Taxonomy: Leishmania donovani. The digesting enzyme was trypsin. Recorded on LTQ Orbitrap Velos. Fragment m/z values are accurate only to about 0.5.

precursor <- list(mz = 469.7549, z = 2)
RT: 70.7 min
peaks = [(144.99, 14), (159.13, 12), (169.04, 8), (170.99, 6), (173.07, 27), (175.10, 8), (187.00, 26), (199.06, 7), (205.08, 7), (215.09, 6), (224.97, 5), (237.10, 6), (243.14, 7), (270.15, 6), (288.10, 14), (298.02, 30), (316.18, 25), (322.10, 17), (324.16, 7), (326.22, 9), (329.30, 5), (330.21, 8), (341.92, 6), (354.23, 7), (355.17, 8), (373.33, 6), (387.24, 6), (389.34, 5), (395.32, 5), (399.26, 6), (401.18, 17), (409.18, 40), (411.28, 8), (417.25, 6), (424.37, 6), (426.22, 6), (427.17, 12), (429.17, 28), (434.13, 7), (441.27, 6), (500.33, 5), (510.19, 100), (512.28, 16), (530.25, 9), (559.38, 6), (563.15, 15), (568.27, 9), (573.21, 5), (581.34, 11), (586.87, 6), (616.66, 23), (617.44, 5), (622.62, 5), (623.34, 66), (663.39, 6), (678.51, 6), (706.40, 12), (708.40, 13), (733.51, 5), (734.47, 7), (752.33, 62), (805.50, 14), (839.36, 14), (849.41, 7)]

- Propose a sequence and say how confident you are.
  1. VSEITSFR (0.99)

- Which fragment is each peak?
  [(510.19, "y4"), (623.34, "y5"), (752.33, "y6"), (409.18, "y3"), (298.02, "b3-H2O"), (429.17, "b4"), (187.00, "b2"), (316.18, "b3"), (401.18, "a4"), (322.10, "y2"), (512.28, "b5-H2O"), (839.36, "y7"), (288.10, "a3"), (159.13, "a2"), (530.25, "b5"), (169.04, "b2-H2O"), (175.10, "y1")]

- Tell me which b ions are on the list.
  b2, b3, b4 and b5.

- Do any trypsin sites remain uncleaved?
  Count: 0.